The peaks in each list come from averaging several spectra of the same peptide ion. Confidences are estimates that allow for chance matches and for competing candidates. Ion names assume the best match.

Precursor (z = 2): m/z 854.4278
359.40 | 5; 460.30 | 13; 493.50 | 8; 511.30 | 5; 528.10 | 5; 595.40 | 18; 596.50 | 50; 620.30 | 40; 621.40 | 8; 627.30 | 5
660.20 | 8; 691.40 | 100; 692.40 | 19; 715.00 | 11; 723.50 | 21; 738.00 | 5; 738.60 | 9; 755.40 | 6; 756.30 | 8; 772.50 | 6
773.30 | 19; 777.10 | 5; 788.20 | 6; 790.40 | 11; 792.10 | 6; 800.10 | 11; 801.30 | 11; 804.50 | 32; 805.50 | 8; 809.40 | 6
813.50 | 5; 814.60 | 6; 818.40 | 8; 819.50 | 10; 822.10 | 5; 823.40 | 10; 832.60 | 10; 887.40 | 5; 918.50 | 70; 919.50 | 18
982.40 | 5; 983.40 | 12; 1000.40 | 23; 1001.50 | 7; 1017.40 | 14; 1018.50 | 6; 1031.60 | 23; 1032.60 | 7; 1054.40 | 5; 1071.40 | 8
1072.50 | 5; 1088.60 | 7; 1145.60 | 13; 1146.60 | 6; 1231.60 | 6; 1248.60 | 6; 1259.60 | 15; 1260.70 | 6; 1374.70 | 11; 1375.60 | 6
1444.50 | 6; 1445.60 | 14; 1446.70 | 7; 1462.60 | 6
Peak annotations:
  359.40 y3 +IAR
  460.30 y4 +T
  620.30 y5 +C[+57.0215]
  691.40 y6 +A
  804.50 y7 +I
  918.50 y8 +N
  1031.60 y9 +L
  1145.60 y10 +N
  1259.60 y11 +N
  1374.70 y12 +D
  723.50 y13^2 +A
  790.40 b7
  1017.40 b9 +NI
  1088.60 b10 +A
  1248.60 b11 +C[+57.0215]
  1462.60 b13 +TI
  660.20 b6-NH3
  772.50 b7-H2O
  887.40 b8-NH3
  1000.40 b9-NH3
  1231.60 b11-NH3
  773.30 b7-NH3 or y14^2
  1445.60 y13 or b13-NH3
  621.40 y5 13C
  692.40 y6 13C
  805.50 y7 13C
  919.50 y8 13C
  1001.50 b9-NH3 13C
  1018.50 b9 13C
  1032.60 y9 13C
  1146.60 y10 13C
  1260.70 y11 13C
  1375.60 y12 13C
ID: YVADNNLNIAC[+57.0215]TIAR
Assignment confidence: 0.99
Mods: carbamidomethylation on C11; Chemical formula: C72H118N22O24S; Matched intensity: 67%; Backbone bonds with an ion: 12 of 14; Source protein: Uncharacterized protein C12C2.04 (SPBC12C2.04, Q09745); Residues: 180-194; Taxon: Schizosaccharomyces pombe; Order taken from the database: Y1-V2, A14-R15

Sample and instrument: Sampled organism(s): Schizosaccharomyces pombe. Which fragmentation method? CID. Fragment tolerance: 0.5 m/z.